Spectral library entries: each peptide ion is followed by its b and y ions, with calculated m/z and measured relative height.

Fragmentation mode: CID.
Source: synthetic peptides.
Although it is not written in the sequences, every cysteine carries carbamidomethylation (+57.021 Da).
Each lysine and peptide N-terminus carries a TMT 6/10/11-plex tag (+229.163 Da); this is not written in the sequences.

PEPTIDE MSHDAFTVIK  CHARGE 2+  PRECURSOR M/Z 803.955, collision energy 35
361.2107 15 b1
376.2757 56 y1
386.1865 5 b5^2
448.2427 13 b2
459.7207 2 b6^2
489.3598 49 y2
510.2445 2 b7^2
511.8078 1 y7^2
559.7787 3 b8^2
580.3373 3 y8^2
585.3016 12 b3
588.4282 19 y3
616.3207 3 b9^2
623.8533 4 y9^2
689.4759 33 y4
700.3286 100 b4
771.3657 75 b5
836.5443 22 y5
907.5814 78 y6
918.4341 21 b6
1019.4818 12 b7
1022.6083 26 y7
1118.5502 20 b8
1159.6672 14 y8
1231.6343 22 b9
1246.6993 21 y9

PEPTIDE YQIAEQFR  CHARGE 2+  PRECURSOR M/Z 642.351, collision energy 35
322.1874 6 y2
393.2336 30 b1
450.2459 64 y3
521.2921 57 b2
579.2885 12 y4
650.3256 25 y5
705.4133 56 b4
763.4097 32 y6
834.4559 100 b5
891.4683 51 y7
962.5145 57 b6
1109.5829 26 b7

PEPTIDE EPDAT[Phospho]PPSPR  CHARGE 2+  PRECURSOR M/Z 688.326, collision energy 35
272.1717 1 y2
359.2128 8 b1
456.2656 1 b2
553.3093 100 y5
571.2925 15 b3
642.3297 2 b4
805.3604 7 y7
823.3436 2 b5
920.3964 1 b6
1017.4492 4 b7

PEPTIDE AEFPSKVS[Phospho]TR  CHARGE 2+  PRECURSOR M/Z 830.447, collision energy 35
276.1666 31 y2
301.2073 22 b1
430.2499 80 b2
443.1650 10 y3
450.2493 2 y5^2
542.2334 7 y4
559.8342 7 b6^2
577.3184 100 b3
609.3683 5 b7^2
615.8259 4 y8^2
674.3711 9 b4
680.3472 7 y9^2
743.3914 26 b9^2
761.4031 81 b5
899.4913 6 y5
986.5233 18 y6
1083.5760 53 y7
1118.6610 21 b6
1217.7294 40 b7
1230.6445 31 y8
1359.6871 4 y9
1384.7278 1 b8
1485.7755 5 b9

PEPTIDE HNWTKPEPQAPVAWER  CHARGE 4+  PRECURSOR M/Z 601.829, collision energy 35
334.1793 2 b3^2
375.8905 7 b5^3
379.2032 27 y6^2
384.7032 2 b4^2
414.7218 6 y7^2
451.2556 9 b7^3
481.2720 1 b2
483.6065 2 b8^3
490.2408 4 y3
526.2927 31 b9^3
527.2775 10 y9^2
549.9717 100 b10^3
561.2780 10 y4
563.3321 19 b5^2
579.9877 3 y13^3
582.3227 2 b11^3
615.3455 6 b12^3
639.0245 6 b13^3
640.3251 5 y11^2
660.3464 4 y5
676.3798 12 b7^2
680.0284 1 y15^3
744.0652 2 b15^3
757.3992 33 y6
768.3990 2 b4
788.9354 9 b9^2
818.9540 2 y12^2
824.4540 29 b10^2
828.4363 6 y7
869.4779 2 y13^2
1053.5476 2 y9